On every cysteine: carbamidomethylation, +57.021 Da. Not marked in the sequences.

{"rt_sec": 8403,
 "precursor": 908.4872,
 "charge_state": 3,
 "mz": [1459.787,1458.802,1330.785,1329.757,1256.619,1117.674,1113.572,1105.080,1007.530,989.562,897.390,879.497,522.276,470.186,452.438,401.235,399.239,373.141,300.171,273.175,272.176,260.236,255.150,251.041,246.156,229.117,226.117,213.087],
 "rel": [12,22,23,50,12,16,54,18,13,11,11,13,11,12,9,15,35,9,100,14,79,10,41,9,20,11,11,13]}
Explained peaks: 246.156 = y2 +AR, 989.562 = y8, 1117.674 = y9 +K, 1329.757 = y11 +PD, 1458.802 = y12 +E, 1007.530 = y17^2+, 1113.572 = y19^2+ +PD, 300.171 = b2 +WL, 399.239 = b3 +V, 272.176 = a2, 213.087 = internal PD, 470.186 = internal PDEQ
Peptide: WLVVPDEQGLQEPDKQILLFEAR - 90%
PTMs: none
Calculated monoisotopic mass: 2722.4330 Da
Precursor mass error: +2.5 ppm
Backbone bonds with an ion: 9 of 22
Source protein: Transcription termination/antitermination protein NusA (nusA, Q1LLR5)
Residues: 62-84
Order not fixed by the main ion series: W1-L2, P5-D6, E7-Q11, P13-D14, Q16-E21, A22-R23

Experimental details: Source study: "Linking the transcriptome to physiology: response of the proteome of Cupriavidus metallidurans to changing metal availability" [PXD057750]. Sample origin: Cupriavidus metallidurans CH34. The sample: medium: Tris-buffered mineral salt medium with sodium gluconate. The peptides result from digestion with trypsin. The instrument in this experiment was Orbitrap Exploris 480; ions were fragmented by HCD.